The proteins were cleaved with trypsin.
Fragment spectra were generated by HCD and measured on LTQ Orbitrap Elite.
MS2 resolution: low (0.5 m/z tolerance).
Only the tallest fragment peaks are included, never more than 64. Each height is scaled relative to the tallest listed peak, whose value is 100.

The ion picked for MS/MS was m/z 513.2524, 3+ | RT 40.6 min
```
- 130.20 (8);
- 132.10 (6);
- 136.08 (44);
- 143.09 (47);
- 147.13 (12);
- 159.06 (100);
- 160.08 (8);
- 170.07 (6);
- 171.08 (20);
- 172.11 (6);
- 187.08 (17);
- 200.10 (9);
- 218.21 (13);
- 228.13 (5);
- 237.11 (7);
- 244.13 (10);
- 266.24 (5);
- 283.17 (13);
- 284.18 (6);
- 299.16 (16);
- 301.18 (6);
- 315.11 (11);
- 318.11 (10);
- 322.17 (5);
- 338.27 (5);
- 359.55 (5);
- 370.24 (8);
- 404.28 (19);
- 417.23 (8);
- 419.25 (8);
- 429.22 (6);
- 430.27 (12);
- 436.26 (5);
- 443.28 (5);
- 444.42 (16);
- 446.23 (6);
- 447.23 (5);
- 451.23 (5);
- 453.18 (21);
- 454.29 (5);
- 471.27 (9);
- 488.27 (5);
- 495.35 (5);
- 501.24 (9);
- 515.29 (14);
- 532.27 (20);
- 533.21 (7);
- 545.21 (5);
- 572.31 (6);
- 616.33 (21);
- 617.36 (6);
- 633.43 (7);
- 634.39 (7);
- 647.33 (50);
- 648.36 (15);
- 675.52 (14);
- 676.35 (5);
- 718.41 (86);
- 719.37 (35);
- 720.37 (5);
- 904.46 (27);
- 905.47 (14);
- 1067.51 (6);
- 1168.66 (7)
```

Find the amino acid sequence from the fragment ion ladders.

At charge 3+, a precursor m/z of 513.2524 gives a neutral mass of 1536.735 Da.

y ions read from the C-terminal end; the starting point is water plus a proton (19.018):
y1 147.13: +128.11 = K/Q
y2 218.21: +71.08 = A
y3 404.28: +186.07 = W
y4 532.27: +127.99 = K/Q
y5 647.33: +115.06 = D
y6 718.41: +71.08 = A
y7 904.46: +186.05 = W
y8 1067.51: +163.05 = Y
y9 1168.66: +101.15 = T
From the last y ion to the intact peptide (MH+): 369.08 = a stretch that the mass alone does not identify

Starting from a proton (1.007), the b series reads from the N-terminus:
b2 171.08: +170.07 = possibly A + V, or G + L/I (order not shown)
b3 299.16: +128.08 = K/Q
b4 370.24: +71.08 = A
b5 471.27: +101.03 = T
b6 634.39: +163.12 = Y

Sequence with mass gaps: [170.07](K/Q)ATYWAD(K/Q)WA(K/Q).

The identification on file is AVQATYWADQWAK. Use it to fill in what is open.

170.07 Da is AV, whose residues add up to 170.106.
The whole peptide comes to 1536.736 Da, against 1536.735 measured.

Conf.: near certain
Fragment annotation:
  159.06 Imm-W
  718.41 y6+
  647.33 y5+
  143.09 a2+
  136.08 Imm-Y
  719.37 y6+ isotope
  904.46 y7+
  453.18 b5-H2O+ or y7++
  616.33 b6-H2O+
  532.27 y4+
  171.08 b2+
  404.28 y3+
  299.16 b3+
  648.36 y5+ isotope
  675.52 y11-H2O++
  515.29 y4-NH3+
  905.47 y7+ isotope
  218.21 y2+
  147.13 y1+
  318.11 b6++
  200.10 y2-H2O+
  471.27 b5+
  370.24 b4+
  634.39 b6+
  533.21 y4+ isotope
  1168.66 y9+
  446.23 b8++
  1067.51 y8+
  443.28 a5+